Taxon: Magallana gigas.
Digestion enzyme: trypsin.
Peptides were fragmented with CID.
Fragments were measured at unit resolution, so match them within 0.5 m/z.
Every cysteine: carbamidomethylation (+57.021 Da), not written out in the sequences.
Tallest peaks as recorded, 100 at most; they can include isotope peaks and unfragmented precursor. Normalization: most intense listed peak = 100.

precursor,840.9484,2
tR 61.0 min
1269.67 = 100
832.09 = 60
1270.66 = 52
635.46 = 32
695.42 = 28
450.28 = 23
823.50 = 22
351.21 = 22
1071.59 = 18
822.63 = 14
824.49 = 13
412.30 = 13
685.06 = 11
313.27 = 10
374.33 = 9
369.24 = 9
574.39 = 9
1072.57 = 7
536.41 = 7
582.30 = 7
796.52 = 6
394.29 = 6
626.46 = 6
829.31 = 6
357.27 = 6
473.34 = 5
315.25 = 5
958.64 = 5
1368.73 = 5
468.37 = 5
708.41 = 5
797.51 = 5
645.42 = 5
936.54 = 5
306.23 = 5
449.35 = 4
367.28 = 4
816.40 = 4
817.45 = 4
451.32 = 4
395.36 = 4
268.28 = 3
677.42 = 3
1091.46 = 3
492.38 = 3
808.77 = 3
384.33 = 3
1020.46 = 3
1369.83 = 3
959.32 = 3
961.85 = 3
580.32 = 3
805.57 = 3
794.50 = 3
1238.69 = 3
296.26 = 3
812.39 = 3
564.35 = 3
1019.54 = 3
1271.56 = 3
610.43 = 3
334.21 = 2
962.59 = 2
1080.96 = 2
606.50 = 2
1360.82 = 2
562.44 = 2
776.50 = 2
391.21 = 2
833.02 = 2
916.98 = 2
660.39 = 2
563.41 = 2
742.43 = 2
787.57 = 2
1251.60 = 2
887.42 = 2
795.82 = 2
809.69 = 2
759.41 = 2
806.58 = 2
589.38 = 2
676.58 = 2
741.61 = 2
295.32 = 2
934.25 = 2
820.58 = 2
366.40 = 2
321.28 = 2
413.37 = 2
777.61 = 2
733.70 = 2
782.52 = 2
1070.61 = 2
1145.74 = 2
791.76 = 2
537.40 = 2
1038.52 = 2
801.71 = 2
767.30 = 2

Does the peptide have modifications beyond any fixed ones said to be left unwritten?
No modifications to list.

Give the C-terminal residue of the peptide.
Lysine, K.

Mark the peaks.
mz,ion
321.28,y3 +SSK
645.42,y6 +PNI
759.41,y7 +N
816.40,y8 +G
887.42,y9 +A
1071.59,y11 +PS
1269.67,y13 +PT
635.46,y13^2
1368.73,y14 +V
685.06,y14^2
313.27,b3 +QAL
412.30,b4 +V
610.43,b6 +PT
794.50,b8 +PS
1360.82,b14
742.43,y7-17
1251.60,y13-18
295.32,b3-18
296.26,b3-17
394.29,b4-18
492.38,b5-17
776.50,b8-18
1019.54,b11-17
384.33,a4
832.09,precursor-18^2
413.37,b4 13C
1072.57,y11 13C
1270.66,y13 13C
1369.83,y14 13C

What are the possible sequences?
QALVPTPSAGNPNISSK
How sure: high, 99%
Other contenders: n/a

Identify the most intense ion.
Ion: y13. m/z: 1269.67. Corresponds to the last 13 residues (PTPSAGNPNISSK), charge 1+.